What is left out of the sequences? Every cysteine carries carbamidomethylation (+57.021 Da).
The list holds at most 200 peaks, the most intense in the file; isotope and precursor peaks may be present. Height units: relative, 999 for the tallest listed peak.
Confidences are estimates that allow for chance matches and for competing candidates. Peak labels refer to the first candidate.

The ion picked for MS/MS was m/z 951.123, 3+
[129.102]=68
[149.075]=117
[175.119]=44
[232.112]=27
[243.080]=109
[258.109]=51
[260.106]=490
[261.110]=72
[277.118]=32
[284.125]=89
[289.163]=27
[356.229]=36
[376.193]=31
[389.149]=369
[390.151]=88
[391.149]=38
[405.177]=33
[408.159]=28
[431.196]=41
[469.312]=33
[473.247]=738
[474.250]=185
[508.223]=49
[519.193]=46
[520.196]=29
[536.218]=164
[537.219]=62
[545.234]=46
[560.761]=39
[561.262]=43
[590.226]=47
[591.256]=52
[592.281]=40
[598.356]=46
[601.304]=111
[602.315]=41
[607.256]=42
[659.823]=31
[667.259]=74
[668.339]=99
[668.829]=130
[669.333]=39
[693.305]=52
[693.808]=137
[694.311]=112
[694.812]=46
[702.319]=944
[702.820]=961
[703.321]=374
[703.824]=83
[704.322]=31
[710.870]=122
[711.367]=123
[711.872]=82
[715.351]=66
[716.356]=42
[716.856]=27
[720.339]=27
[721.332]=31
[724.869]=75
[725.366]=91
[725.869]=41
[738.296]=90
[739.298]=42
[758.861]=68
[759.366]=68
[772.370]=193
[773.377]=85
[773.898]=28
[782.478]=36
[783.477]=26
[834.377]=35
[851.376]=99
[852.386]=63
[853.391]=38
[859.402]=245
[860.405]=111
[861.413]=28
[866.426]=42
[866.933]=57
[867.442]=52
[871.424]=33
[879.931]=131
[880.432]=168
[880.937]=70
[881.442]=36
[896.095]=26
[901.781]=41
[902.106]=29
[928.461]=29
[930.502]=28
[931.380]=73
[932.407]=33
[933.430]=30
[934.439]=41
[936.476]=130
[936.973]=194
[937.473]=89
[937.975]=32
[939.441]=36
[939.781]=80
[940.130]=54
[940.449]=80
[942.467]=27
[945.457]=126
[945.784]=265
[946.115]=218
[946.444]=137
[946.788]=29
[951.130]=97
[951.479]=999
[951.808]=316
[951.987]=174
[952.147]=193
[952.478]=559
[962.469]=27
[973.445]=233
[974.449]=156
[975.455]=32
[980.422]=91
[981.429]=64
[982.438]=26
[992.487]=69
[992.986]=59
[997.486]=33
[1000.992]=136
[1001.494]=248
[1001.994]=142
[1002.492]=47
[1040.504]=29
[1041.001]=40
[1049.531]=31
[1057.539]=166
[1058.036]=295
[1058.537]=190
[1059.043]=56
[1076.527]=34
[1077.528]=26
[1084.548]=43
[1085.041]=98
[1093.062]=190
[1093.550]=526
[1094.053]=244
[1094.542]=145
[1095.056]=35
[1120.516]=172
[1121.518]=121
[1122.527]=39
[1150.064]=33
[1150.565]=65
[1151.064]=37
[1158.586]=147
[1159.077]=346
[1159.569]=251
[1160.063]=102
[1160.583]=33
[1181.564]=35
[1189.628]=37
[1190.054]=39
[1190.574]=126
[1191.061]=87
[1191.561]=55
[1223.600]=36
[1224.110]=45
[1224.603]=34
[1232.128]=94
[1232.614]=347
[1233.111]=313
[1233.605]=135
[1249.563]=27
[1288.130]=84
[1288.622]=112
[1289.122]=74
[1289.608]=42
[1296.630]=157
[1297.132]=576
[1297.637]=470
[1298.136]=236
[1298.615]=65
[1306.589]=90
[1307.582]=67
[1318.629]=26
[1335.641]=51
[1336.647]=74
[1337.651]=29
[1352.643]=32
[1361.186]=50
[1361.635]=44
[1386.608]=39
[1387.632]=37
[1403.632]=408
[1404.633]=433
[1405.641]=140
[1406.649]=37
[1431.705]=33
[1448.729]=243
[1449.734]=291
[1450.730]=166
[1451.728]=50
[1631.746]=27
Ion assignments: 175.119 = y1+, 289.163 = y2+, 376.193 = y3+, 473.247 = y4+, 601.304 = y5+, 715.351 = y6+, 772.370 = y7+, 859.402 = y8+, 973.445 = y9+, 1120.516 = y10+, 560.761 = y10++, 1249.563 = y11+, 1306.589 = y12+, 1403.632 = y13+, 702.319 = y13++, 758.861 = y14++, 879.931 = y16++, 936.476 = y17++, 1000.992 = y18++, 1057.539 = y19++, 1093.062 = y20++, 1296.630 = y23++, 260.106 = b2+, 389.149 = b3+, 536.218 = b4+, 667.259 = b5+, 738.296 = b6+, 851.376 = b7+, 980.422 = b8+, 1335.641 = b11+, 1448.729 = b12+, 724.869 = b12++, 866.426 = b15++, 1040.504 = b18++, 1190.054 = b21++, 1386.608 = y13-NH3+, 693.808 = y13-NH3++, 871.424 = y16-NH3++, 992.487 = y18-NH3++, 1084.548 = y20-NH3++, 1150.064 = y21-NH3++, 1223.600 = y22-NH3++, 243.080 = b2-NH3+, 519.193 = b4-NH3+, 1318.629 = b11-NH3+, 1431.705 = b12-NH3+, 232.112 = a2+, 508.223 = a4+, 258.109 = internal QE, 277.118 = internal EF, 284.125 = internal PGE, 356.229 = internal LKN, 390.151 = internal EFM-H2O, 405.177 = internal QEF, 408.159 = internal EFM, 431.196 = internal PGEF, 469.312 = internal LKNL, 545.234 = internal PGEFN, 261.110 = b2+ M+1, 474.250 = y4+ M+1, 520.196 = b4-NH3+ M+1, 537.219 = b4+ M+1, 561.262 = y10++ M+1, 694.311 = y13-NH3++ M+1, 694.812 = y13-NH3++ M+2, 702.820 = y13++ M+1, 703.321 = y13++ M+2, 703.824 = y13++ M+3, 716.356 = y6+ M+1, 725.366 = b12++ M+1, 725.869 = b12++ M+2, 739.298 = b6+ M+1, 759.366 = y14++ M+1, 773.377 = y7+ M+1, 852.386 = b7+ M+1, 853.391 = b7+ M+2, 860.405 = y8+ M+1, 861.413 = y8+ M+2, 866.933 = b15++ M+1, 867.442 = b15++ M+2, 880.432 = y16++ M+1, 880.937 = y16++ M+2, 881.442 = y16++ M+3, 936.973 = y17++ M+1, 937.473 = y17++ M+2, 937.975 = y17++ M+3, 974.449 = y9+ M+1, 975.455 = y9+ M+2, 981.429 = b8+ M+1, 982.438 = b8+ M+2, 992.986 = y18-NH3++ M+1, 1001.494 = y18++ M+1, 1001.994 = y18++ M+2, 1002.492 = y18++ M+3, 1041.001 = b18++ M+1, 1058.036 = y19++ M+1, 1058.537 = y19++ M+2, 1059.043 = y19++ M+3, 1085.041 = y20-NH3++ M+1, 1121.518 = y10+ M+1, 1122.527 = y10+ M+2, 1150.565 = y21-NH3++ M+1, 1151.064 = y21-NH3++ M+2, 1224.110 = y22-NH3++ M+1, 1224.603 = y22-NH3++ M+2, 1307.582 = y12+ M+1, 1336.647 = b11+ M+1, 1337.651 = b11+ M+2, 1404.633 = y13+ M+1, 1405.641 = y13+ M+2, 1406.649 = y13+ M+3, 1449.734 = b12+ M+1, 1450.730 = b12+ M+2, 1451.728 = b12+ M+3
Match: MQEFMALELKNLPGEFNSGNQPSNR, 99%
Monoisotopic mass: 2850.3429 Da
Explained intensity: 57%
Bond coverage: 22 of 24
Stretches of unproven order: M1-Q2, K10-N11

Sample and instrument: Sample conditions: run type: standard. Fragment ions were generated by HCD. These are synthetic peptides, not a digest.